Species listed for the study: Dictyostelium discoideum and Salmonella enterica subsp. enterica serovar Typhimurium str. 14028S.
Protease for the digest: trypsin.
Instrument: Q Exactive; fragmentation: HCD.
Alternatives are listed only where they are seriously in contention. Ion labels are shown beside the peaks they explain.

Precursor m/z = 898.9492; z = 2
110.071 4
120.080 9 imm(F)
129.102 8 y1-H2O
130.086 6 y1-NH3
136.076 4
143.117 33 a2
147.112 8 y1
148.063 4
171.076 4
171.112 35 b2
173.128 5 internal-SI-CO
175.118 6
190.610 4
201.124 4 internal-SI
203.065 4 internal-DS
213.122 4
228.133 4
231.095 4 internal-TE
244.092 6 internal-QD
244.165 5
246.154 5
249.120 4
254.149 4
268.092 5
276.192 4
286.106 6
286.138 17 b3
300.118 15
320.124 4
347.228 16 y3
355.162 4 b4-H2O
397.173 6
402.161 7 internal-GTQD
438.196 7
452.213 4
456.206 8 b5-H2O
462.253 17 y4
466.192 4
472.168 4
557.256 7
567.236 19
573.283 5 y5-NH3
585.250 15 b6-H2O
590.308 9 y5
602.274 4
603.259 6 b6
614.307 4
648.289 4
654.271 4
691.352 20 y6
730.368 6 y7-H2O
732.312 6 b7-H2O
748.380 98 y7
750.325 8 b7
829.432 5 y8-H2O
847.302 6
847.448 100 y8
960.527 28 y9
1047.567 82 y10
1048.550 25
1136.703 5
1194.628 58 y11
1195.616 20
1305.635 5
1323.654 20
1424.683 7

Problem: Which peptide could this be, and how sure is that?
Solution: GLDSTEFSIVGTQDSLK, near certain, 99%

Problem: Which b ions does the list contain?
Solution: b2, b3, b6 and b7.